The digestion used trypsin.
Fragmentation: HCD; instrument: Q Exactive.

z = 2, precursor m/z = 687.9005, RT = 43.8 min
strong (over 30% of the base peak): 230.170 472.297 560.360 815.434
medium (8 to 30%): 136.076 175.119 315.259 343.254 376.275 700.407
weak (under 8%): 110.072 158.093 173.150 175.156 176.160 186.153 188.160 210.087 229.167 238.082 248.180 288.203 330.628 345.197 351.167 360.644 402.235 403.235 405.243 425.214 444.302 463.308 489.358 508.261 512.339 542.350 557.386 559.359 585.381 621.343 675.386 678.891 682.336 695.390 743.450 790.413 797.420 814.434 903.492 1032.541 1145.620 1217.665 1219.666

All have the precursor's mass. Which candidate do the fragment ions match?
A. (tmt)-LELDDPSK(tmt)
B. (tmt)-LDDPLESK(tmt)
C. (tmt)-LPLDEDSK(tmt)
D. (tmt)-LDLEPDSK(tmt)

A
Counting the matched b and y ions gives 12 for A, 4 for B, 4 for C and 6 for D.

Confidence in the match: very high, 99%
Peak identities: 230.170 intact tag, 315.259 a1, 343.254 b1, 376.275 y1, 444.302 a2, 463.308 y2, 472.297 b2, 508.261 y7-17^2, 542.350 y3-18, 557.386 a3, 560.360 y3, 585.381 b3, 675.386 y4, 678.891 precursor-18^2, 700.407 b4, 790.413 y5, 797.420 b5-18, 815.434 b5, 903.492 y6, 1032.541 y7